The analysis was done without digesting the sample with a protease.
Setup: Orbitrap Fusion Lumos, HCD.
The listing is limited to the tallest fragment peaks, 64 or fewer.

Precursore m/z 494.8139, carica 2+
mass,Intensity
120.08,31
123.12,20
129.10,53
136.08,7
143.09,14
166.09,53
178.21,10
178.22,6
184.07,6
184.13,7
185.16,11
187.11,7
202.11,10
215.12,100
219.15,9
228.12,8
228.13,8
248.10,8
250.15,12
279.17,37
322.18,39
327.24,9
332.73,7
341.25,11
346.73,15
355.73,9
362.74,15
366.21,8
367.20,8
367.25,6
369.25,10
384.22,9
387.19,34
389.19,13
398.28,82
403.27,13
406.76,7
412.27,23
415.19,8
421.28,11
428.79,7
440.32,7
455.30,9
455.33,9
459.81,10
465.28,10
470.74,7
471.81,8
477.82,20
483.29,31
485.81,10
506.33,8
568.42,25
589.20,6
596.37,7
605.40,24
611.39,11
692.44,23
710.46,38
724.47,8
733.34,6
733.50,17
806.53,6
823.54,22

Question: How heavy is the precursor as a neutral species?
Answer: 987.613 Da, the result of (m/z minus 1.00728) times 2.

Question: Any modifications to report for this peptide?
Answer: The answer is no.

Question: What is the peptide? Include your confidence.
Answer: {"APSKVKLVF": 0.99}

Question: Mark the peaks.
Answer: 120.08 F immonium, 166.09 y1, 228.13 a3, 341.25 int(VKL), 362.74 b7^2, 366.21 b4-H2O, 367.20 b4-NH3, 367.25 y6^2, 384.22 b4, 403.27 b8-H2O^2, 412.27 b8^2, 440.32 int(VKLV), 455.30 a5, 465.28 b5-H2O, 483.29 b5, 485.81 parent-H2O^2, 506.33 y4, 605.40 y5, 611.39 b6, 724.47 b7, 733.50 y6, 823.54 b8

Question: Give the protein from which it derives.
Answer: InaD-like protein (PATJ, Q8NI35), residues 1310 to 1318.

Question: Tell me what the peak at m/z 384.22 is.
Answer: The ion observed at m/z 384.22 is b4. It represents the first 4 residues (APSK), charge 1+.

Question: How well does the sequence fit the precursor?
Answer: Theoretical m/z 494.8131; mass error +1.6 ppm.

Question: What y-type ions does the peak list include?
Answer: y1, y4, y5 and y6.